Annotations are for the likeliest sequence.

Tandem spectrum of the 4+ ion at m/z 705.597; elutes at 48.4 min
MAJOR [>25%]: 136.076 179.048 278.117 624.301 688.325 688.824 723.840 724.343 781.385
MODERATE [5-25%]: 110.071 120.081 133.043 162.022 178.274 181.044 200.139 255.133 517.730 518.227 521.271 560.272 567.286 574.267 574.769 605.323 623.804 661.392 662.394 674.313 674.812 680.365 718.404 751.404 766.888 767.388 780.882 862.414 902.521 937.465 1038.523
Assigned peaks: y5 = 605.323 | y6 = 718.404 | y8 = 902.521 | y14++ = 780.882 | b6 = 521.271 | y14++ 13C = 781.385
Putative IDs:
1. PASPPAPSGSQQGPEEEAAEALLTETVR | 60%

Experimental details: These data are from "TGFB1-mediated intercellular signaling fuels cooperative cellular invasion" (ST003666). Origin (species): Homo sapiens. Experimental condition: material: conditioned medium; strain: leader subpopulation. For digestion, trypsin was used. Fragmentation: HCD; instrument: Thermo Orbitrap Fusion Lumos Tribrid.